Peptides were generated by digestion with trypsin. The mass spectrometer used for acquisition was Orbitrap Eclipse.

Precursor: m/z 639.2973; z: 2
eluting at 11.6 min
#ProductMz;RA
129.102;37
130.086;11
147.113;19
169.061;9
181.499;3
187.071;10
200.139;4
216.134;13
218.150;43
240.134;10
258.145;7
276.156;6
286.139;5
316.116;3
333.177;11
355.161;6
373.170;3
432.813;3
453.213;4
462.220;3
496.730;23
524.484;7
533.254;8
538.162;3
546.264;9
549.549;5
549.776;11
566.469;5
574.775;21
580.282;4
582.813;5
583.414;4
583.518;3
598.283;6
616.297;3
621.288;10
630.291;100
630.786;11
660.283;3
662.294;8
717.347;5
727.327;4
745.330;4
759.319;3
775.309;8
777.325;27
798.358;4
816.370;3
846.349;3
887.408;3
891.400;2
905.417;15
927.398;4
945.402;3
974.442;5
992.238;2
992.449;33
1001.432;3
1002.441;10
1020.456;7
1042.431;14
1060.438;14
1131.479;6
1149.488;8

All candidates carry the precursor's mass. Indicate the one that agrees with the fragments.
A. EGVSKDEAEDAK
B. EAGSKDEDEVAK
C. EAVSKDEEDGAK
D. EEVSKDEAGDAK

A, which is EGVSKDEAEDAK.

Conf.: confident, 99%
Fragment matches: 129.102 [y1-H2O] | 130.086 [y1-NH3] | 147.113 [y1] | 169.061 [b2-H2O] | 187.071 [b2] | 200.139 [y2-H2O] | 216.134 [int SK] | 218.150 [y2] | 258.145 [a3] | 286.139 [b3] | 316.116 [int DEA] | 333.177 [y3] | 355.161 [b4-H2O] | 373.170 [b4] | 453.213 [y8^2] | 462.220 [y4] | 496.730 [y9^2] | 533.254 [y5] | 546.264 [y10^2] | 574.775 [y11^2] | 598.283 [b6-H2O] | 616.297 [b6] | 630.291 [precursor-H2O^2] | 630.786 [precursor-NH3^2] | 662.294 [y6] | 727.327 [b7-H2O] | 745.330 [b7] | 759.319 [y7-H2O] | 777.325 [y7] | 798.358 [b8-H2O] | 816.370 [b8] | 887.408 [y8-H2O] | 905.417 [y8] | 927.398 [b9-H2O] | 945.402 [b9] | 974.442 [y9-H2O] | 992.449 [y9] | 1042.431 [b10-H2O] | 1060.438 [b10] | 1131.479 [b11]